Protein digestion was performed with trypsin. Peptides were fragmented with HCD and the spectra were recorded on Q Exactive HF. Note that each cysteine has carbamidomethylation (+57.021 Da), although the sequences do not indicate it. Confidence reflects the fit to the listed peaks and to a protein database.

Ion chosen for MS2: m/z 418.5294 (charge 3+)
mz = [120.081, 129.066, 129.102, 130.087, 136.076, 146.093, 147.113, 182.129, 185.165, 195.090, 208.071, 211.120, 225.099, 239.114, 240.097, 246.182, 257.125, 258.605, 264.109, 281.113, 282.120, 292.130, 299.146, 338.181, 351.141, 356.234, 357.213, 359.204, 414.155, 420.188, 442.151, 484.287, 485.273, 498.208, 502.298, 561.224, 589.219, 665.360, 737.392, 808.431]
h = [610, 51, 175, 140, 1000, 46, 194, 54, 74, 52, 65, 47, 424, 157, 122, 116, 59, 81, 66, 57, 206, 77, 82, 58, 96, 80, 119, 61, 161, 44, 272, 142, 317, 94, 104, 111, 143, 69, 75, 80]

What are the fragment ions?
147.113: y1, 246.182: y2, 502.298: y4, 665.360: y5, 225.099: b2, 282.120: b3, 442.151: b4, 589.219: b5, 129.102: y1-18, 130.087: y1-17, 357.213: y3-17, 484.287: y4-18, 485.273: y4-17, 264.109: b3-18, 414.155: a4, 561.224: a5, 195.090: int HG, 257.125: int QQ, 292.130: int YQ, 420.188: int YQQ, 120.081: imm(F), 136.076: imm(Y)

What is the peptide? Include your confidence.
1. SHGCFYQQVK | near certain, 99%

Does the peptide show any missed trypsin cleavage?
No.